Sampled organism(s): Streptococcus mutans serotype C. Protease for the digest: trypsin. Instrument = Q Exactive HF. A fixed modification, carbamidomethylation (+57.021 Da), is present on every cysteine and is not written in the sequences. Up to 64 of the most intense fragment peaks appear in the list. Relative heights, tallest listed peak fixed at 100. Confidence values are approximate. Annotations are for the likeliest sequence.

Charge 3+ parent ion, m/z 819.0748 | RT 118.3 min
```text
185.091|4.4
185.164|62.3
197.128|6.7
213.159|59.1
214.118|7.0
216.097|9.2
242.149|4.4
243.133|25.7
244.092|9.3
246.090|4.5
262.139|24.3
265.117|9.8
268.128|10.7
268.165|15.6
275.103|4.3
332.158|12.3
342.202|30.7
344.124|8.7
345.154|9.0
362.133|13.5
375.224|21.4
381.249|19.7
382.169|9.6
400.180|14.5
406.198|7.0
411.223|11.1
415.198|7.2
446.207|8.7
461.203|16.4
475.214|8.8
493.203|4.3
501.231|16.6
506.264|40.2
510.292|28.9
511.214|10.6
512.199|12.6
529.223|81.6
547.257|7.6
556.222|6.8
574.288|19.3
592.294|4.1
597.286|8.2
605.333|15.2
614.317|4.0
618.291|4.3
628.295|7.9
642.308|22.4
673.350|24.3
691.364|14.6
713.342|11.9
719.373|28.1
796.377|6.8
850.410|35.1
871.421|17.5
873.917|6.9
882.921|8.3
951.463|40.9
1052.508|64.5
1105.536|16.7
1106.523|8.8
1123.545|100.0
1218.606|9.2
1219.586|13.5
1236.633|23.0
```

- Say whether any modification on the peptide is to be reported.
  Nope.

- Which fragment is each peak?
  {"262.139": "y2 +DK", "375.224": "y3 +L", "506.264": "y4 +M", "605.333": "y5 +V", "719.373": "y6 +N", "850.410": "y7 +M", "951.463": "y8 +T", "1052.508": "y9 +T", "1123.545": "y10 +A", "1236.633": "y11 +I", "882.921": "y16(2+)", "213.159": "b2 +VL", "342.202": "b3 +E", "592.294": "b5 +YS", "691.364": "b6 +V", "1219.586": "b11", "1105.536": "y10-H2O", "1106.523": "y10-NH3", "1218.606": "y11-H2O", "873.917": "y16-H2O(2+)", "574.288": "b5-H2O", "673.350": "b6-H2O", "185.164": "a2", "185.091": "int(PS)", "197.128": "int(VP)", "214.118": "int(NV)", "216.097": "int(TN)", "243.133": "int(LE)", "244.092": "int(NE)", "246.090": "int(MN)", "400.180": "int(PSTN)", "406.198": "int(LEY)", "446.207": "int(TMNV)", "529.223": "int(PSTNE)", "642.308": "int(PSTNEI)"}

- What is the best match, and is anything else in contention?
  VLEYSVPSTNEIATTMNVMLDK (confidence 0.99)

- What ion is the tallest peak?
  m/z 1123.545 = y10; the last 10 residues (ATTMNVMLDK), charge 1+.